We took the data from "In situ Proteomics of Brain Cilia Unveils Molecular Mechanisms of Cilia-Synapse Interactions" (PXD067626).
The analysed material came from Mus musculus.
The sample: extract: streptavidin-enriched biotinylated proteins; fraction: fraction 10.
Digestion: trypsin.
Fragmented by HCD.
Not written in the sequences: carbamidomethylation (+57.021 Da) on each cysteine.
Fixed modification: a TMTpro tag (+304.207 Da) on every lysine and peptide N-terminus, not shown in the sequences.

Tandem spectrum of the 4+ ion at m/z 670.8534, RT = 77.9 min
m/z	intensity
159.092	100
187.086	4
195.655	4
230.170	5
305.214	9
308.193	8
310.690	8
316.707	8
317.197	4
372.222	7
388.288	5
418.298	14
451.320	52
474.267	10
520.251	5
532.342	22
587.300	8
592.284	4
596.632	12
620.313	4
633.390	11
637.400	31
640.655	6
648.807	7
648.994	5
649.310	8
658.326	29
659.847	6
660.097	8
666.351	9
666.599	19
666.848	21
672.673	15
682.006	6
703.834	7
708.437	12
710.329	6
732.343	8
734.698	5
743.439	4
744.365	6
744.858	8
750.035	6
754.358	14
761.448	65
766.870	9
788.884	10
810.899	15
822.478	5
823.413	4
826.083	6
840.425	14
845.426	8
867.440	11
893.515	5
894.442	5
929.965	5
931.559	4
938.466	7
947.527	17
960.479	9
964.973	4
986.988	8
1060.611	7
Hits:
  INTQWLLTSGTTEANAWK, carrying a calcium ion in place of two protons (+37.947 Da) at an undetermined site [0.90]
Source protein: Streptavidin (P22629)
Position in protein: 128-145
Protein's organism: Streptomyces avidinii
Neutral mass: 2679.384 Da
Peak labels: {"immonium W": 159.092, "tag ion": 305.214, "y(2)-17^2": 310.690, "b(1)": 418.298, "y(1)": 451.320, "b(2)": 532.342, "b(3)": 633.390, "y(2)": 637.400, "prec-18^4": 666.351, "prec-17^4": 666.599, "prec-17^4 13C": 666.848, "y(10)^2": 703.834, "y(3)": 708.437, "b(4)-18": 743.439, "y(11)^2": 754.358, "b(4)": 761.448, "y(12)^2": 810.899, "y(4)": 822.478, "y(13)^2": 867.440, "y(5)": 893.515, "b(5)": 947.527, "y(14)^2": 960.479, "b(6)": 1060.611}